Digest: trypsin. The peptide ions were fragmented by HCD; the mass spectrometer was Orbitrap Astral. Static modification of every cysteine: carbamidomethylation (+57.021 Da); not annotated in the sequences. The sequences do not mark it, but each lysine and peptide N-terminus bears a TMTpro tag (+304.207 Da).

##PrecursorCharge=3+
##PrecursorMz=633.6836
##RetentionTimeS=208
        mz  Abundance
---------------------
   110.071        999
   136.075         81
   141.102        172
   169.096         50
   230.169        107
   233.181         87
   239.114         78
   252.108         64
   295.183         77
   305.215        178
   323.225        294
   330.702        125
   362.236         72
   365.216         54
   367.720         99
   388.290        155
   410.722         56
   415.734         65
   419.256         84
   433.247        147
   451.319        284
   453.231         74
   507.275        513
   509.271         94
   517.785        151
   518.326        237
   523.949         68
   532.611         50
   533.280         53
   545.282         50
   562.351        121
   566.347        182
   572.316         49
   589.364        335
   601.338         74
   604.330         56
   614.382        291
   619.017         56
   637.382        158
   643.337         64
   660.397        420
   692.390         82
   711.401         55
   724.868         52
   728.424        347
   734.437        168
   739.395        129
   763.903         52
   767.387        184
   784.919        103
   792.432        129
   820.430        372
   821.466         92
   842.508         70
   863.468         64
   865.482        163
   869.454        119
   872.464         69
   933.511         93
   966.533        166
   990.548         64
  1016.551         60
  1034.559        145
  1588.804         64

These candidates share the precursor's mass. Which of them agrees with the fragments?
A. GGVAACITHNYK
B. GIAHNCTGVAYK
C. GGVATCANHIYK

Choose A, GGVAACITHNYK.

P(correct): 0.99
Assigned peaks: y1 451.32, y2 614.38, y3 728.42, y4 865.48, y4 2+ 433.25, y5 966.53, b1 362.24, b2 419.26, b3 518.33, b4 589.36, b5 660.40, b6 820.43, b7 933.51, b8 1034.56, b10 2+ 643.34, b11 2+ 724.87, y3-NH3 711.40, b8-H2O 1016.55, a6 792.43, TH internal 239.11, HN internal 252.11, immonium H 110.07, immonium Y 136.08, intact tag 305.22